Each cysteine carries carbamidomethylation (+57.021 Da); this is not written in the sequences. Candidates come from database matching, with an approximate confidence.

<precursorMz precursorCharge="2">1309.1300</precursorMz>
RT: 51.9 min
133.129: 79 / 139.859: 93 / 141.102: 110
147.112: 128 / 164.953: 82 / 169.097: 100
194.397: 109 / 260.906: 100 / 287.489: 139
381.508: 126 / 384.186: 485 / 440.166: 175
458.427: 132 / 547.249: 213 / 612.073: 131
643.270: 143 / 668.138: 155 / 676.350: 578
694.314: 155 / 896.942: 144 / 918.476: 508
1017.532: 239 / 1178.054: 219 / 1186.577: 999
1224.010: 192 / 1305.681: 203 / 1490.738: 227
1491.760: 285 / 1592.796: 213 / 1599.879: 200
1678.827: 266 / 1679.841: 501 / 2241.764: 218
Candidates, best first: {"MIPASQYFSTGETSVVELTAEEVK isolated at M+1": 0.65, "MIPASQ[Deamidated]YFSTGETSVVELTAEEVK": 0.25}
Protein: Mitochondrial 10-formyltetrahydrofolate dehydrogenase (ALDH1L2, Q3SY69)
Species: Homo sapiens
Annotated peaks (best match):
* 147.112 = y1
* 676.350 = y6
* 918.476 = y8
* 1017.532 = y9
* 1490.738 = y14
* 1678.827 = y16
* 1186.577 = y22++
* 1178.054 = y22-NH3++
* 141.102 = internal-PA-CO
* 169.097 = internal-PA
* 384.186 = internal-PASQ
* 547.249 = internal-PASQY
* 694.314 = internal-PASQYF
* 1679.841 = y16 iso1

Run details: The sample is from Homo sapiens. Proteins were cut into peptides with trypsin. Fragmented using HCD.